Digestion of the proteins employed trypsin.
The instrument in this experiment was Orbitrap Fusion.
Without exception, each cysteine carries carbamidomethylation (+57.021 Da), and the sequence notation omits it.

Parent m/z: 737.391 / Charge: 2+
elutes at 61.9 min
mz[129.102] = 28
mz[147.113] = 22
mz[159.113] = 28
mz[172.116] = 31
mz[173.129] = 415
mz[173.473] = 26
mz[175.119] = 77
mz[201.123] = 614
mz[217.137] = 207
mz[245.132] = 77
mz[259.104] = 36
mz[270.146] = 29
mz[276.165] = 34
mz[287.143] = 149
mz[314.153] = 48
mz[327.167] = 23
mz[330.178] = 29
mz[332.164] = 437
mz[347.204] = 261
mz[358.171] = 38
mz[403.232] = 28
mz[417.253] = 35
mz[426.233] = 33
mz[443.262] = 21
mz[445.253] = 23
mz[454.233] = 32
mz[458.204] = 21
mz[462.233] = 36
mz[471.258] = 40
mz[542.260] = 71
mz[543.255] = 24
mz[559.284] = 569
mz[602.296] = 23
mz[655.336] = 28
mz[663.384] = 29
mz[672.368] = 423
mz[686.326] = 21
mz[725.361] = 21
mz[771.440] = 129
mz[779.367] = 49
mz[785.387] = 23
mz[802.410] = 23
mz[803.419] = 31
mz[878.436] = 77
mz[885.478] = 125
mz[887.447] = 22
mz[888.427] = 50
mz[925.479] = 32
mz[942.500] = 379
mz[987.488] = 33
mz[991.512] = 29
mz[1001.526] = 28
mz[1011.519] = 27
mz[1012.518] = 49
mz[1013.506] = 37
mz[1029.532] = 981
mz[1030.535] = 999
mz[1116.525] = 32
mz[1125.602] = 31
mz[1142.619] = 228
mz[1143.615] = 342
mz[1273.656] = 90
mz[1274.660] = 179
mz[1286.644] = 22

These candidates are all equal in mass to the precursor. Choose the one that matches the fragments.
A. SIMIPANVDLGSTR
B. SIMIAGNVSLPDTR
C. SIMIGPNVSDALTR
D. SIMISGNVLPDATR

Answer: D (SIMISGNVLPDATR). Count of matched b and y ions: 8 for A, 8 for B, 8 for C and 15 for D.

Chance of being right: 0.99
Peak labels: 173.13: a2 | 175.12: y1 | 201.12: b2 | 217.14: int(IM-28) | 245.13: int(IM) | 259.10: int(SGN) | 276.17: y2 | 314.15: b3-18 | 330.18: y3-17 | 332.16: b3 | 347.20: y3 | 358.17: int(SGNV) | 462.23: y4 | 542.26: y5-17 | 559.28: y5 | 655.34: y6-17 | 672.37: y6 | 771.44: y7 | 785.39: b8-17 | 802.41: b8 | 885.48: y8 | 925.48: y9-17 | 942.50: y9 | 1011.52: y10-18 | 1029.53: y10 | 1030.54: y10 13C | 1142.62: y11 | 1273.66: y12
Likely co-fragmented peptide: LGEHNIDVLEGNEQFINAAK, charge 3, m/z 737.70; its peaks: 147.11: y1 | 403.23: y4 | 663.38: y6 | 779.37: b7 | 878.44: b8